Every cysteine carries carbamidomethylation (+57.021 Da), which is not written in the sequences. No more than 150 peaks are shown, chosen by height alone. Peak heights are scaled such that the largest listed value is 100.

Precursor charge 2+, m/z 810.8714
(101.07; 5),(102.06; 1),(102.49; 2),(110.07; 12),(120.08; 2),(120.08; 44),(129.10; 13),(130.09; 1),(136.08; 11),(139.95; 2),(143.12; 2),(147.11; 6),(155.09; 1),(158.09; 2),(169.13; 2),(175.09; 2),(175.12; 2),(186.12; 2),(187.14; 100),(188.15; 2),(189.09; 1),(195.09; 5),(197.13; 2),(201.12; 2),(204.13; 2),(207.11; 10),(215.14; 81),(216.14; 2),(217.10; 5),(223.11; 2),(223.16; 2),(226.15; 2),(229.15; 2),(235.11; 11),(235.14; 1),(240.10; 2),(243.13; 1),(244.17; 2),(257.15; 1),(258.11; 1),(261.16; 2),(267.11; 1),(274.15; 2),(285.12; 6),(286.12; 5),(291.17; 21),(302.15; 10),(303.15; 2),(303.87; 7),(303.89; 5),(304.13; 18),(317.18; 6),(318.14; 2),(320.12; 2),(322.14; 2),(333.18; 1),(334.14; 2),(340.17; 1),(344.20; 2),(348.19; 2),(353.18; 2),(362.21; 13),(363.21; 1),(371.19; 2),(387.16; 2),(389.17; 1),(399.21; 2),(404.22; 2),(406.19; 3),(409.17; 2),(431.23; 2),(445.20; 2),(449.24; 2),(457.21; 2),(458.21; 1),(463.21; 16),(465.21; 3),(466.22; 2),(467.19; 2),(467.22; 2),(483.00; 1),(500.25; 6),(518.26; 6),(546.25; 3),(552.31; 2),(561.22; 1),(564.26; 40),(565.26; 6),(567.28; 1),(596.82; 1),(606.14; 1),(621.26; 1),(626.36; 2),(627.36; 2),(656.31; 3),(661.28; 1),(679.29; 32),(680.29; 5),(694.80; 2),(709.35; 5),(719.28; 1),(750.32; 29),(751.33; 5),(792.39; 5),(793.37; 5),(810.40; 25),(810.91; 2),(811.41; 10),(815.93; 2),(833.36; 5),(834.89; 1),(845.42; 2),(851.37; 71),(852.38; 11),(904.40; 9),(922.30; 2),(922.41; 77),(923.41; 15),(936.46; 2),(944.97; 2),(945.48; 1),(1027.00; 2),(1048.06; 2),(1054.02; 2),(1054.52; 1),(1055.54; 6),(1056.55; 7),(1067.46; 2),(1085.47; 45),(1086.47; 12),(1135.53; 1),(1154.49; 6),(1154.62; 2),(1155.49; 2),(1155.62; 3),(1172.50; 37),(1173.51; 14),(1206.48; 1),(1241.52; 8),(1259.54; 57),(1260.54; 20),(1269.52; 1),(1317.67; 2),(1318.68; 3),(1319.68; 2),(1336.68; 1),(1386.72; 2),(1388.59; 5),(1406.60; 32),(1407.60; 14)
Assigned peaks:
ion	m/z
y1	147.11
y2	204.13
y3	291.17
y4	406.19
y5	463.21
y6	564.26
y7	679.29
y8	750.32
y9	851.37
y10	922.41
y11	1085.47
y12	1172.50
y13	1259.54
y14	1406.60
b2	215.14
b3	362.21
b4	449.24
y1-H2O	129.10
y1-NH3	130.09
y2-H2O	186.12
y4-NH3	389.17
y5-H2O	445.20
y6-H2O	546.25
y7-H2O	661.28
y9-H2O	833.36
y10-H2O	904.40
y11-H2O	1067.46
y12-H2O	1154.49
y13-H2O	1241.52
y14-H2O	1388.59
y14-H2O^2	694.80
b2-H2O	197.13
b3-H2O	344.20
b4-H2O	431.23
b5-H2O	518.26
a2	187.14
int. FS-CO	207.11
int. FS-H2O	217.10
int. FS	235.11
int. LF	261.16
int. FSS-H2O	304.13
int. FSS	322.14
int. LFS	348.19
int. SSYA	409.17
F immonium	120.08
Y immonium	136.08
a2 iso1	188.15
b2 iso1	216.14
b3 iso1	363.21
y6 iso1	565.26
y7 iso1	680.29
y8 iso1	751.33
y9 iso1	852.38
y10 iso1	923.41
y11 iso1	1086.47
y12-H2O iso1	1155.49
y12 iso1	1173.51
y13 iso1	1260.54
y14 iso1	1407.60
Potential peptides:
1. TLFSSYATADTGDSGK (99%)
Calculated mass: 1619.7315 Da
Precursor error: -2.0 ppm
Bond coverage: 14 of 15
Source protein: Myosin-6 (MYH6, P13533)
Location: 620-635
Measured neutral mass: 1619.728 Da
Residues the ladder does not order: T1-L2

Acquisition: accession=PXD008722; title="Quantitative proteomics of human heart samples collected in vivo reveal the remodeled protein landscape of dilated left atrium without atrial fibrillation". Sampled organism(s): Homo sapiens. The sample: material: right atrium biopsy; clinical group: mitral valve regurgitation; fraction: 10. Digestion enzyme: trypsin. Instrument used: Q Exactive. Fragmentation used: HCD.